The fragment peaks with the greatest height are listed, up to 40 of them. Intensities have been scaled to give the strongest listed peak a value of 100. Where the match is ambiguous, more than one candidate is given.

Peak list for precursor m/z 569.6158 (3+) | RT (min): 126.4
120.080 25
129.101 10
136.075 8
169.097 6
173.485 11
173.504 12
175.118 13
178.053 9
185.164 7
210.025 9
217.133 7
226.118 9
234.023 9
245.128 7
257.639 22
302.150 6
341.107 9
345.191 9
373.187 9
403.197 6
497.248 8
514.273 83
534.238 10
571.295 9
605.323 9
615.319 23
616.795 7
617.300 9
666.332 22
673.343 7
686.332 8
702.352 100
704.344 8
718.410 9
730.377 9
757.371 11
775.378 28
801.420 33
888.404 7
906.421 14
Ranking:
- FGPAPFSAMVSTPQNR: confident
Elemental formula: C76H115N21O22S | Calculated mass: 1705.8246 Da | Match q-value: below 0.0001
Fragment annotation: y1+ (175.12), y4+ (514.27), y4++ (257.64), y5+ (615.32), y6+ (702.35), y7+ (801.42), b3+ (302.15), b4+ (373.19), b6+ (617.30), b7+ (704.34), b8+ (775.38), b9+ (906.42), y4-NH3+ (497.25), b7-H2O+ (686.33), b8-H2O+ (757.37), b9-H2O+ (888.40), a4+ (345.19), int. PA (169.10), int. PF-CO (217.13), int. PQ (226.12), int. PF (245.13), int. APFS (403.20), int. PFSAM (534.24), F immonium (120.08)

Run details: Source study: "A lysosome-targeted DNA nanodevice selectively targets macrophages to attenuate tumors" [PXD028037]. The biological material was derived from Mus musculus. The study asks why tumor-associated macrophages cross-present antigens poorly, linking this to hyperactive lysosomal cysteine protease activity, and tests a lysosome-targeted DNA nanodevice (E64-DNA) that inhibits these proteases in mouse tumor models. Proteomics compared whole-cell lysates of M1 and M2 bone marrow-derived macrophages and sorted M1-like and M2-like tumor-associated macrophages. The protease used was trypsin. The spectra come from Orbitrap Fusion Lumos, and fragmentation was by HCD.